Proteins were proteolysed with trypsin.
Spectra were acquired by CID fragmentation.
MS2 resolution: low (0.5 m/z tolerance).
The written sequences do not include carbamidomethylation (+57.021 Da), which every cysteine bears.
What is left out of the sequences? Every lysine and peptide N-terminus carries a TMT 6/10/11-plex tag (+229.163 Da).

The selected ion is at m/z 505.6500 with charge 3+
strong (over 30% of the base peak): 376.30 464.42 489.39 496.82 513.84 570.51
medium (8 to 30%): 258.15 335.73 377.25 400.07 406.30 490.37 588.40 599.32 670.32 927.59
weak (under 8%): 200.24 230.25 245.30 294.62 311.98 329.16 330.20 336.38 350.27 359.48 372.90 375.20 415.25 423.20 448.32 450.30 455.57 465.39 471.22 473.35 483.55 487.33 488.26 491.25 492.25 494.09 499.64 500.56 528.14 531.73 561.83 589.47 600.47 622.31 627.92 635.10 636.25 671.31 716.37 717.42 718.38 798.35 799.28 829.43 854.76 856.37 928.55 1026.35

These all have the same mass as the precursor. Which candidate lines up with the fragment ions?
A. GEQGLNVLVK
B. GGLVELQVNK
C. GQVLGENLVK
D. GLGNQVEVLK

D - GLGNQVEVLK. Number of matched b and y ions: 4 for A, 7 for B, 6 for C and 11 for D.

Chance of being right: 90%
Marked peaks: y1 376.30; y2 489.39; y3 588.40; y4 717.42; b6 798.35; b7^2+ 464.42; b8^2+ 513.84; b9^2+ 570.51; b7 or y6-17 927.59; y1 isotope 377.25; y2 isotope 490.37; y3 isotope 589.47; y4 isotope 718.38; b6 isotope 799.28